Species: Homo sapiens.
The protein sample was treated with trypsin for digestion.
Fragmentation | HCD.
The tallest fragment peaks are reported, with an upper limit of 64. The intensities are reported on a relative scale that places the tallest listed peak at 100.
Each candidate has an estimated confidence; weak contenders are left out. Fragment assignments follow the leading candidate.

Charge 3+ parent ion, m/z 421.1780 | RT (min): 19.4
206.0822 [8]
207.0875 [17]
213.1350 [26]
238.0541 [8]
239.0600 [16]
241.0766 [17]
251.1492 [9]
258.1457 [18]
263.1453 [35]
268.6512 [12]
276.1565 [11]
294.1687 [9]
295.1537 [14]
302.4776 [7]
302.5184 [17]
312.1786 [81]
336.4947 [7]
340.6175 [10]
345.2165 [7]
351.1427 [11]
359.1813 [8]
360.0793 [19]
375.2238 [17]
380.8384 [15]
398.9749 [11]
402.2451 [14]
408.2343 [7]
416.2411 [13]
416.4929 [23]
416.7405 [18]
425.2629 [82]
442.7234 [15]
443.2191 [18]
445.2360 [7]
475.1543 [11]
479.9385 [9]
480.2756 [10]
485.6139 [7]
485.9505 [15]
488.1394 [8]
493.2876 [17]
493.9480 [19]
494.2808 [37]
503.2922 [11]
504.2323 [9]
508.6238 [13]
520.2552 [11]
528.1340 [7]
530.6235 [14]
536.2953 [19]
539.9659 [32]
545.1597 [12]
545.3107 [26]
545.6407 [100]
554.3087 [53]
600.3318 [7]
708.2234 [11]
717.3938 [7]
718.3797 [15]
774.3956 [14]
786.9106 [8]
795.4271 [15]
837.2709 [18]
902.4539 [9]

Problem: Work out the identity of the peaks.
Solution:
y2+: 312.1786
y3+: 425.2629
y3++: 213.1350
y4+: 554.3087
y5++: 359.1813
y6+: 774.3956
y7+: 902.4539
y8++: 520.2552
b2+: 360.0793
b3+: 488.1394
b4+: 545.1597
b5+: 708.2234
b6+: 837.2709
y2-H2O+: 294.1687
y2-NH3+: 295.1537
y3-NH3+: 408.2343
y4-H2O+: 536.2953
y4-H2O++: 268.6512
y7-H2O++: 442.7234
y7-NH3++: 443.2191
b4-NH3+: 528.1340

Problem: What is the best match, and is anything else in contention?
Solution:
  C[Cysteinyl]HQGYELHR, fairly high, 90%